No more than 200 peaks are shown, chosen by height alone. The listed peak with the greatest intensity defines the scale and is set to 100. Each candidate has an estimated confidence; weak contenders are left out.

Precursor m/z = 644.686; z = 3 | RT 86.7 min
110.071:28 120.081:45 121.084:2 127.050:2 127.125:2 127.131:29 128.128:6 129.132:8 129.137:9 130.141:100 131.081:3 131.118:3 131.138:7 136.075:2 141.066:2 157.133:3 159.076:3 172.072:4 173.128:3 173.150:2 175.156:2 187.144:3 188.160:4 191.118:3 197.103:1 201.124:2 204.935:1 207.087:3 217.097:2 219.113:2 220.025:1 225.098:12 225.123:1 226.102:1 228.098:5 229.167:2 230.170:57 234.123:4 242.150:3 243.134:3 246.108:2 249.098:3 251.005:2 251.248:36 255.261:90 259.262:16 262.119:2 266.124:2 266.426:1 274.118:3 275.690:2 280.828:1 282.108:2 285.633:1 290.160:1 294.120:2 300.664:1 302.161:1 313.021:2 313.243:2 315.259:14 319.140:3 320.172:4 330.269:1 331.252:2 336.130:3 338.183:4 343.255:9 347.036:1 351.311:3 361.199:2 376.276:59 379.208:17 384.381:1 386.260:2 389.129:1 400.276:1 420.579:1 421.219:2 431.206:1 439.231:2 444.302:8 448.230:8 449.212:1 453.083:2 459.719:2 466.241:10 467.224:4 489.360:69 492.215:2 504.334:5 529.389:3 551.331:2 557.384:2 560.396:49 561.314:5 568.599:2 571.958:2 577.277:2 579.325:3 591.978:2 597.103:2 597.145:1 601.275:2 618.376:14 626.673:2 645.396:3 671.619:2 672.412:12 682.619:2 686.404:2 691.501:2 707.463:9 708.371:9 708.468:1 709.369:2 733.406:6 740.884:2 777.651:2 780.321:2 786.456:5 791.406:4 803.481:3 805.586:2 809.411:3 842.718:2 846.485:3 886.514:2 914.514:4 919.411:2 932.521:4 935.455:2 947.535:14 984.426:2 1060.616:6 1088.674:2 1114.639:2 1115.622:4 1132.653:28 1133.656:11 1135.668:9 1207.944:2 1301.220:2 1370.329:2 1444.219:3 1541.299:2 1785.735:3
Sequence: LQHSIETSGTGNFALK[TMT6plex]
Posterior probability: 0.99
PTMs: a TMT 6/10/11-plex tag on K16
Share of listed intensity explained: 54%
Backbone bonds with an ion: 10 of 15
Order not fixed by the main ion series: L1-Q2, S8-N12
Annotated peaks:
376.28: y1 +K[TMT6plex]
489.36: y2 +L
560.40: y3 +A
707.46: y4 +F
242.15: b2 +LQ
379.21: b3 +H
466.24: b4 +S
579.33: b5 +I
708.37: b6 +E
809.41: b7 +T
225.12: b2-NH3
361.20: b3-H2O
448.23: b4-H2O
449.21: b4-NH3
561.31: b5-H2O
791.41: b7-H2O
935.46: b9-H2O
551.33: a5
228.10: int TSG-H2O
246.11: int TSG
319.14: int GNF
320.17: int HSI-H2O
338.18: int HSI
467.22: int HSIE
110.07: imm H
120.08: imm F
230.17: cleaved tag
127.13: tag reporter
127.13: tag reporter
128.13: tag reporter
129.13: tag reporter
129.14: tag reporter
130.14: tag reporter
131.14: tag reporter
121.08: imm F isotope
708.47: y4 isotope
709.37: b6 isotope

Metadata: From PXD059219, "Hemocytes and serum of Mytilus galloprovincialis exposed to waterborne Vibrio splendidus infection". The sample comes from Mytilus galloprovincialis. Hemolymph pools centrifuged into hemocytes and serum; urea/thiourea/CHAPS lysis, acetone precipitation, TCEP/IAA, trypsin digestion; TMT-10plex labelling (5 control, 5 infected), high-pH reversed-phase fractionation into 8 fractions; nanoLC-MS/MS on LTQ-Orbitrap Elite. Proteolysis was carried out with trypsin. Instrument | LTQ Orbitrap Elite.